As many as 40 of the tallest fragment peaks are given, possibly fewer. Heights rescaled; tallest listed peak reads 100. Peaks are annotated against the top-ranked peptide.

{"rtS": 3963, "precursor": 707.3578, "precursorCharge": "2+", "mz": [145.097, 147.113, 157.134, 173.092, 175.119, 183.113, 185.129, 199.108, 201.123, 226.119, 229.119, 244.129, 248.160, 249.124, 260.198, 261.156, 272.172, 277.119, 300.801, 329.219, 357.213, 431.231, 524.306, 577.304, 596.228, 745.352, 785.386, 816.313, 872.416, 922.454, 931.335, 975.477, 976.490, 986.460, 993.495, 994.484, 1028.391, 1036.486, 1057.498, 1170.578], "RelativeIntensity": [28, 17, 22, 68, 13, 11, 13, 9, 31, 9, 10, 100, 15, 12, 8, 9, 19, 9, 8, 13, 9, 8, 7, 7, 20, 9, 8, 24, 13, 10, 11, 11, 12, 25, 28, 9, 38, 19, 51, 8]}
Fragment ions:
145.10: a2+
147.11: y1+
157.13: internal AI-CO
173.09: b2+
185.13: internal AI
226.12: b3-H2O+
244.13: b3+
248.16: y2+
329.22: a4+
357.21: b4+
524.31: y4+
785.39: y6+
872.42: y7+
986.46: y8+
993.50: y9-CH4SO+
1057.50: y9+
1170.58: y10+
Best hit: TAAIANSM(ox)NYLTK (99%)
Modifications: oxidation on M8
Elemental formula: C60H100N16O21S
Observed mass: 1412.701 Da
Residues the ladder does not order: T1-A2, M8-N9, Y10-L11

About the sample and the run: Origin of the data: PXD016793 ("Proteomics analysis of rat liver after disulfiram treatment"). Sample: Rattus norvegicus. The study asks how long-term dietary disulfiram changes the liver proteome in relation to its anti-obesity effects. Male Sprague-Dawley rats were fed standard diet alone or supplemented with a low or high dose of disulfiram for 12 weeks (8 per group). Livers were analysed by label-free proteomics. Conditions of this sample: strain: Sprague-Dawley; material: liver; treatment: none (standard diet alone); dose: 0 mg/kg body weight; medium: standard diet; time: 12 weeks. Proteolysis: trypsin. How were the spectra acquired? On Q Exactive, using HCD.